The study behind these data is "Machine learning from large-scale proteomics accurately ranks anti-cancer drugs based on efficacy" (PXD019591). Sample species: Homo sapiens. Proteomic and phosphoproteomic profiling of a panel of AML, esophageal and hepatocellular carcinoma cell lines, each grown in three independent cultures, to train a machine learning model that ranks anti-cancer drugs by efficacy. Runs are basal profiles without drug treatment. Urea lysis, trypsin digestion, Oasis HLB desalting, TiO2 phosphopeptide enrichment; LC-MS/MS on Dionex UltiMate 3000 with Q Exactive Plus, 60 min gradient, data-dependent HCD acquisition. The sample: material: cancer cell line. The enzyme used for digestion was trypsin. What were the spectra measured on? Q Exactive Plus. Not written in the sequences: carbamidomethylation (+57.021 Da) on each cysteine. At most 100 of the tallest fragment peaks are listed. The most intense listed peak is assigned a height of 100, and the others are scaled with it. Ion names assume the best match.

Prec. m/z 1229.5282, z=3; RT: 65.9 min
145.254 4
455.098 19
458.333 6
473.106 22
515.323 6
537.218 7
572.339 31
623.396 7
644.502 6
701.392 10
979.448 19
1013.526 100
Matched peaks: y5 = 515.323; y6 +G = 572.339; y7 +E = 701.392; y10 +PSQ = 1013.526
Candidate: EVDPS[Phospho]TGELQSLQMPESEGPSS[Phospho]LDPSQEGPTGLK (long shot); EVDPSTGELQS[Phospho]LQMPESEGPSS[Phospho]LDPSQEGPTGLK (long shot); EVDPSTGELQSLQMPESEGPS[Phospho]S[Phospho]LDPSQEGPTGLK (long shot); EVDPSTGELQSLQMPES[Phospho]EGPSS[Phospho]LDPSQEGPTGLK (long shot)